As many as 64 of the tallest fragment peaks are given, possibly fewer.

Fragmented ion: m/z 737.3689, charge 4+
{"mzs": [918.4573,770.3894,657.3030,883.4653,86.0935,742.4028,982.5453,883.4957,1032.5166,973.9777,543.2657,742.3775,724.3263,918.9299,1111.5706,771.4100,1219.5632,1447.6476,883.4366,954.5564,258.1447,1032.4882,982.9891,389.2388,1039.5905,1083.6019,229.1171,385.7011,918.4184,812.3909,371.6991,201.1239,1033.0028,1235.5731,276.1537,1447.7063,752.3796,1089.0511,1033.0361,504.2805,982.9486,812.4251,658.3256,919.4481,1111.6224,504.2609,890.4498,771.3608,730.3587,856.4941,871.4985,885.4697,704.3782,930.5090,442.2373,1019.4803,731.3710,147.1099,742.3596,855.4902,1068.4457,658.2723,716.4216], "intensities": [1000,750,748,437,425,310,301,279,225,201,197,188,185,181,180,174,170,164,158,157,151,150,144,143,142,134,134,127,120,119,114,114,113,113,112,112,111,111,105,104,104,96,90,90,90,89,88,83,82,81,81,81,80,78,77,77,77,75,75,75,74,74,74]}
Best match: ERQENILVEPDTDEQRDYVIDLEK
Conf.: very likely, 90%
Chemical formula: C125H200N34O48
Explained intensity: 41%
Backbone bonds with an ion: 11 of 23
Protein: DNA replication complex GINS protein SLD5 (GINS4, Q9BRT9)
Location: 177-200
Protein's organism: Homo sapiens
Observed mass: 2945.446 Da
Order taken from the database: E1-N5, P10-D11, T12-Y18, V19-I20
Matched peaks: imm(L/I) at 86.0935, y1 at 147.1099, y2-18 at 258.1447, y2 at 276.1537, y3 at 389.2388, b7^2 at 442.2373, y4 at 504.2609, b5 at 657.3030, y6 at 716.4216, a6 at 742.3775, b6-18 at 752.3796, b6 at 770.3894, y13^2 at 812.3909, b7 at 883.4653, y15^2 at 918.4184, b8 at 982.5453, y16^2 at 982.9486, y17^2 at 1032.4882, y18^2 at 1089.0511, b9 at 1111.5706

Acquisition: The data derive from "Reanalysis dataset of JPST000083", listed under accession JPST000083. The sample material stems from Homo sapiens. Deep proteome profiling of a human induced pluripotent stem cell line by single-shot LC-MS/MS on a two-meter monolithic silica C18 capillary column without prefractionation. there are no experimental groups. Conditions of this sample: strain: 414C2 induced pluripotent stem cell line; material: cells. The sample was digested using trypsin. MS/MS acquired on TripleTOF 5600.